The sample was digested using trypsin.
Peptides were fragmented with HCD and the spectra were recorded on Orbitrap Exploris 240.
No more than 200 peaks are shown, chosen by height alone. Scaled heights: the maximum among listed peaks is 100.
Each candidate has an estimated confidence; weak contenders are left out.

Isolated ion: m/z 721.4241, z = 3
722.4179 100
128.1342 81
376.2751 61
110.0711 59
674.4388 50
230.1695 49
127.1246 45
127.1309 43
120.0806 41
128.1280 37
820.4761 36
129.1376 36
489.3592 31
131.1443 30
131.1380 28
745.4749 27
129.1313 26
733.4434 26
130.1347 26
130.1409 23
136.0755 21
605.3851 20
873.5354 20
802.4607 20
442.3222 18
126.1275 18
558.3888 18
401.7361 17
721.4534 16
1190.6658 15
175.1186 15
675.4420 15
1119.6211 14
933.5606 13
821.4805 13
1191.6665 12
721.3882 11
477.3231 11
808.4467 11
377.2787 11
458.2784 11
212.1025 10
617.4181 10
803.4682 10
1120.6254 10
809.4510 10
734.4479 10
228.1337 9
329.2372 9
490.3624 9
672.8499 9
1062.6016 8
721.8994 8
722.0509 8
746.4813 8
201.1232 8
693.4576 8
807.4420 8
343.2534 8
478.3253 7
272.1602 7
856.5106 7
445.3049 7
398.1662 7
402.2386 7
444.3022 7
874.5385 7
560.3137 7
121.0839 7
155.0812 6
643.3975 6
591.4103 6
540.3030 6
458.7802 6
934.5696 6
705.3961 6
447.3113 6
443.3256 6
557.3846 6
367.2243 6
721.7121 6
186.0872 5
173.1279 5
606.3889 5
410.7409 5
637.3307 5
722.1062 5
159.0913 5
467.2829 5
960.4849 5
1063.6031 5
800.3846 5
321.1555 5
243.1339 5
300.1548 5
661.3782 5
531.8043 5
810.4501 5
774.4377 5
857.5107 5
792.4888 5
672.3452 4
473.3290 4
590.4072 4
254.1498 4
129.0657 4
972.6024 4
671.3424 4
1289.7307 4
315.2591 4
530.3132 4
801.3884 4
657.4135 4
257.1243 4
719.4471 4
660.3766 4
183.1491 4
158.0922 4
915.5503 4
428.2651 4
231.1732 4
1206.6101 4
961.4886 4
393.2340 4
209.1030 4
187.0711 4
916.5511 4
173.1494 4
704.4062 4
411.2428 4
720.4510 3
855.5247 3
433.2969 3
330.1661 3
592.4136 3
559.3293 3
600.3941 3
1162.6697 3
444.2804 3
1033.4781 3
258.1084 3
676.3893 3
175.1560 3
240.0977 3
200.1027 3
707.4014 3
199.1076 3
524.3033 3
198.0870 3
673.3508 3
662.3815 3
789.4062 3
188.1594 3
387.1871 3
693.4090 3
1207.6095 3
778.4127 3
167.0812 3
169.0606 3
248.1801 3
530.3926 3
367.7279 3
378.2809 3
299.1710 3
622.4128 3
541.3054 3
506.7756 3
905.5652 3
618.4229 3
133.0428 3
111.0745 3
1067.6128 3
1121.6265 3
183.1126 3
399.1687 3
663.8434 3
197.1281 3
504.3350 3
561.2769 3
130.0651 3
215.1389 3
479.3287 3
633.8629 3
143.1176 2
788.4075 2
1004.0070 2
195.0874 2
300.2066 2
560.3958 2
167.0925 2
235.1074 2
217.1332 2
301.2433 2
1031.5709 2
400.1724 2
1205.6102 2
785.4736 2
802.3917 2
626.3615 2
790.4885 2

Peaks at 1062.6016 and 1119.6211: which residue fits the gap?
Observed difference: 57.0195. Matching residue: glycine (G). Residue mass: 57.0215.

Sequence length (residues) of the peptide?
It has 16 residues.

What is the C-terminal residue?
Lysine (K).

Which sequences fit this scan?
(tmt)-VIYQSLEGAVQAGQLK(tmt)
Confidence in the match: 99%

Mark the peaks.
m/z 128.1342: reporter
m/z 376.2751: y1
m/z 674.4388: y4
m/z 230.1695: cleaved tag
m/z 127.1246: reporter
m/z 127.1309: reporter
m/z 128.1280: reporter
m/z 820.4761: b5
m/z 129.1376: reporter
m/z 489.3592: y2
m/z 131.1443: reporter
m/z 131.1380: reporter
m/z 745.4749: y5
m/z 129.1313: reporter
m/z 733.4434: b4
m/z 130.1347: reporter
m/z 130.1409: reporter
m/z 136.0755: immonium Y
m/z 605.3851: b3
m/z 873.5354: y6
m/z 802.4607: b5-H2O
m/z 442.3222: b2
m/z 126.1275: reporter
m/z 1190.6658: b9
m/z 675.4420: y4 13C
m/z 1119.6211: b8
m/z 933.5606: b6
m/z 821.4805: b5 13C
m/z 1191.6665: b9 13C
m/z 377.2787: y1 13C
m/z 617.4181: y3
m/z 803.4682: b5-H2O 13C
m/z 1120.6254: b8 13C
m/z 734.4479: b4 13C
m/z 228.1337: int(VQ)
m/z 329.2372: b1
m/z 490.3624: y2 13C
m/z 1062.6016: b7
m/z 746.4813: y5 13C
m/z 201.1232: int(SL)
m/z 856.5106: y6-NH3
m/z 874.5385: y6 13C
m/z 934.5696: b6 13C
m/z 443.3256: b2 13C
m/z 186.0872: int(GQ)
m/z 173.1279: int(SL-CO)
m/z 606.3889: b3 13C
m/z 1063.6031: b7 13C
m/z 243.1339: int(LE)
m/z 300.1548: int(LEG)
m/z 857.5107: y6-NH3 13C
m/z 129.0657: int(GA)
m/z 972.6024: y7
m/z 1289.7307: b10
m/z 657.4135: y4-NH3
m/z 257.1243: int(QAG)
m/z 158.0922: int(GQ-CO)
m/z 915.5503: b6-H2O
m/z 231.1732: cleaved tag 13C
m/z 187.0711: int(EG)
m/z 916.5511: b6-H2O 13C
m/z 330.1661: int(SLE)
m/z 600.3941: y3-NH3
m/z 1162.6697: a9
m/z 258.1084: int(EGA)
m/z 240.0977: int(EGA-H2O)
m/z 200.1027: int(QA)
m/z 387.1871: int(SLEG)
m/z 169.0606: int(EG-H2O)
m/z 378.2809: y1 13C2
m/z 299.1710: int(AVQ)
m/z 905.5652: a6
m/z 618.4229: y3 13C
m/z 1121.6265: b8 13C2
m/z 183.1126: int(SL-H2O)
m/z 215.1389: int(LE-CO)
m/z 301.2433: a1

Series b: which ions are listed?
b1, b2, b3, b4, b5, b6, b7, b8, b9 and b10.